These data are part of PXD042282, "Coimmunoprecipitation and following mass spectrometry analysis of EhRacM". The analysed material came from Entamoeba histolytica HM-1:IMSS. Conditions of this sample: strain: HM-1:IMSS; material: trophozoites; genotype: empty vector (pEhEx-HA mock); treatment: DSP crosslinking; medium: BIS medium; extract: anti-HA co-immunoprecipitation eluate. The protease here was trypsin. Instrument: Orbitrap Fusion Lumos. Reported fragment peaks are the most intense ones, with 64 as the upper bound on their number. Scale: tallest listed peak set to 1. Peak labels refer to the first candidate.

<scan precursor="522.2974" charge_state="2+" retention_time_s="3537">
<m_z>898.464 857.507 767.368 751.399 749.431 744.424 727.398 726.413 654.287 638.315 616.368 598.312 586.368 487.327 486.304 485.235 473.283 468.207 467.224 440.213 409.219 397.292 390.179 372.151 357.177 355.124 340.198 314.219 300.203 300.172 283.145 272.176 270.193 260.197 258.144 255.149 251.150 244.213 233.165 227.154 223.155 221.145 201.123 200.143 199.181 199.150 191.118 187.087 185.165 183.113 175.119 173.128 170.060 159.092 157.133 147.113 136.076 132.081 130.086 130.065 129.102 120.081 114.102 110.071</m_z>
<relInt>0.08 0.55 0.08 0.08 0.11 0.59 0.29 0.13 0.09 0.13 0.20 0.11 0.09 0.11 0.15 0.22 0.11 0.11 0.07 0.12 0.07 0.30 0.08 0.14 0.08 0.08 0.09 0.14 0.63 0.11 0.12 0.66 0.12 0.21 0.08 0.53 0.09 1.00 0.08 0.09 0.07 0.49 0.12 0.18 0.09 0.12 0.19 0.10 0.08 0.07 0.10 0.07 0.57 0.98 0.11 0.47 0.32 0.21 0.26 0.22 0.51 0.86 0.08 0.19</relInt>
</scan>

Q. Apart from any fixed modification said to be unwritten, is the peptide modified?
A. None.

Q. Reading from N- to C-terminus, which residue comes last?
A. Lysine (K).

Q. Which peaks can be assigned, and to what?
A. Imm-W 159.092 | a2 272.176 | y6 744.424 | y7 857.507 | y1-18 129.102 | y1 147.113 | y6-17 727.398 | y1-17 130.086 | internal LQEN 485.235 | y2 260.197 | y5 616.368 | internal QEN 372.151 | y6-18 726.413 | b2 300.172 | y4 487.327 | b5-17 654.287 | b6-17 767.368 | internal ENI 357.177

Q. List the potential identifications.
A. WLQENIIK (99%)

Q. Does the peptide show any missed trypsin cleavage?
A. Missed sites: 0.